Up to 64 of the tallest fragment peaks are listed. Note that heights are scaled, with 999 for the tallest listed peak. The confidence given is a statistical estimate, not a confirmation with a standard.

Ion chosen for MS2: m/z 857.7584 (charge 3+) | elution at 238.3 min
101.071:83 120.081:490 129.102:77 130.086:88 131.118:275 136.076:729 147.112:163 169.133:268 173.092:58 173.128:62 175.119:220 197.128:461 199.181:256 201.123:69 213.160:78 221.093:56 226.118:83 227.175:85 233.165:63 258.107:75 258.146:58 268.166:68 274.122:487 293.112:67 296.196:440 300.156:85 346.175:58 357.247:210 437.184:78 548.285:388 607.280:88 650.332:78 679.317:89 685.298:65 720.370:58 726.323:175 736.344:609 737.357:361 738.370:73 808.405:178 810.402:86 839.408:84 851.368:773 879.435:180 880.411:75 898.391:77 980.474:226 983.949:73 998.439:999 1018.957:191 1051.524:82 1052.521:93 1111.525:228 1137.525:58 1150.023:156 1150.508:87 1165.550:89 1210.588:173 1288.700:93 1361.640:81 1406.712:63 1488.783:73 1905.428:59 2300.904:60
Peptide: GYYEQTGVGPLPVVLFN(deam)GMPFER
P(correct): 99%
Close rivals: none
Theoretical neutral mass: 2570.2515 Da | Mass error: +0.7 ppm | Explained intensity: 57% | Bond coverage: 12 of 22 | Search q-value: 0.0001 | Species: Homo sapiens | Neutral mass: 2570.253 Da
Fragment annotation:
m/z 101.071: imm. Q
m/z 120.081: imm. F
m/z 136.076: imm. Y
m/z 169.133: internal-PV-28
m/z 175.119: y1
m/z 197.128: internal-PV
m/z 213.160: internal-VL
m/z 221.093: b2
m/z 226.118: y3(2+)
m/z 258.107: internal-EQ
m/z 258.146: internal-TGV
m/z 268.166: internal-GPL
m/z 293.112: internal-YE
m/z 296.196: internal-PVV
m/z 548.285: y4
m/z 679.317: y5
m/z 736.344: y6
m/z 851.368: y7
m/z 898.391: b8
m/z 998.439: y8
m/z 1111.525: y9
m/z 1165.550: b11
m/z 1210.588: y10
m/z 1406.712: y12

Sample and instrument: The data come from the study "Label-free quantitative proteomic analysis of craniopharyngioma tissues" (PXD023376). The sample was prepared from Homo sapiens. Sample details: material: tumor tissue; clinical group: papillary craniopharyngioma. Peptides were generated by digestion with trypsin. Instrument: Q Exactive Plus; fragmentation: HCD.